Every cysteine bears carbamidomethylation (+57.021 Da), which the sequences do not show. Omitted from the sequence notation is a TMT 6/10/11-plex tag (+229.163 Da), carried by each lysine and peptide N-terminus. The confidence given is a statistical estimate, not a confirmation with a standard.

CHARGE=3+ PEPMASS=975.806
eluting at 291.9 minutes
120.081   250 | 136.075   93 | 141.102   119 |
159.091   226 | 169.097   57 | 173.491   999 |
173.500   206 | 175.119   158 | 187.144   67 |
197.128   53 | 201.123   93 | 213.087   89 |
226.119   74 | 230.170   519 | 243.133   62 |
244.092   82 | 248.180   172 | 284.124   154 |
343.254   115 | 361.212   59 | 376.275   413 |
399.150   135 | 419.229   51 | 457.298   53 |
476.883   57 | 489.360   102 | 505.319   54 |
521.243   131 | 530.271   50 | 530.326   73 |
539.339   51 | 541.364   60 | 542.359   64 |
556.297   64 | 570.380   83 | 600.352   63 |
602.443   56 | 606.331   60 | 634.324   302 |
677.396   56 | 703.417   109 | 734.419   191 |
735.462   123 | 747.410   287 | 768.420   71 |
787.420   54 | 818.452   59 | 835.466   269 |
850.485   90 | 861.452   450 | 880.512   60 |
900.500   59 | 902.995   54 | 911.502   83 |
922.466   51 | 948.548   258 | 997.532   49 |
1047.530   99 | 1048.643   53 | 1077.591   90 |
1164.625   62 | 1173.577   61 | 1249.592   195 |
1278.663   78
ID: MCLLNWSDPADDGGSEITGFIIER, probability 0.99
PTMs: only the fixed ones
Molecular formula: C124[13C]4H198N31[15N]O42S2
Backbone bonds with an ion: 16 of 23
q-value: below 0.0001
Order taken from the database: S7-D8, P9-D12, I21-E23
Fragment matches: 120.08 = immonium F; 159.09 = immonium W; 175.12 = y1; 230.17 = cleaved tag; 284.12 = DPA internal; 361.21 = b1; 399.15 = DPAD internal; 419.23 = ITGF internal; 521.24 = b2; 530.33 = y4; 606.33 = a3; 634.32 = b3; 677.40 = y5; 734.42 = y6; 747.41 = b4; 835.47 = y7; 861.45 = b5; 948.55 = y8; 1047.53 = b6; 1077.59 = y9; 1164.63 = y10; 1249.59 = b8; 1278.66 = y12

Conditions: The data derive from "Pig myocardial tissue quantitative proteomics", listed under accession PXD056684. Sample species: Sus scrofa domesticus. Sample details: strain: Large White; material: myocardial tissue. Proteolysis was carried out with trypsin. The mass spectrometer used was Orbitrap Fusion, with HCD as the fragmentation method.